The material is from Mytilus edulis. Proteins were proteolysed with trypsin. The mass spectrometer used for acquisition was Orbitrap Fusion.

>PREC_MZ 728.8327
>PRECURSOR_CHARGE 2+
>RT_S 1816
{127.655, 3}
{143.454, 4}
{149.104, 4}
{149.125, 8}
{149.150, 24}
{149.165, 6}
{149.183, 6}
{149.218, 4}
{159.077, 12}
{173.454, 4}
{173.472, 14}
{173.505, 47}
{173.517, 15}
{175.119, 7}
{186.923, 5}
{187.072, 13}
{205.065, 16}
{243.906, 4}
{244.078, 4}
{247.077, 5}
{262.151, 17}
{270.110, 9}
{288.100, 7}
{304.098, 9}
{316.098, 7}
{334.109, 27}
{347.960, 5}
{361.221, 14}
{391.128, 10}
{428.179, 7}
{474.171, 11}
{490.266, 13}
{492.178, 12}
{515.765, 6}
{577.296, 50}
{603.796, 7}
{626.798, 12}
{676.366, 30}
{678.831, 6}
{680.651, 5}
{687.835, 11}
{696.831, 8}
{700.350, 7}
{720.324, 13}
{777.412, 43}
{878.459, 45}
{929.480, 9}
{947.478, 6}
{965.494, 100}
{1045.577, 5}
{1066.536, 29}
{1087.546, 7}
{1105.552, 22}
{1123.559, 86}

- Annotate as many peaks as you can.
  175.119 -> y1; 262.151 -> y2; 361.221 -> y3; 490.266 -> y4; 577.296 -> y5; 676.366 -> y6; 777.412 -> y7; 878.459 -> y8; 965.494 -> y9; 1066.536 -> y10; 1123.559 -> y11; 187.072 -> b2; 334.109 -> b3; 391.128 -> b4; 492.178 -> b5; 947.478 -> y9-18; 1105.552 -> y11-18; 626.798 -> y12-18(2+); 270.110 -> b3-64; 316.098 -> b3-18; 428.179 -> b5-64; 474.171 -> b5-18; 159.077 -> a2; 720.324 -> prec-17(2+); 205.065 -> int. M(+15.99)G

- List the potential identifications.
  DAM(+15.99)GTSTTVSEVSR
Confidence: near certain

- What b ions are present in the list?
  b2, b3, b4 and b5.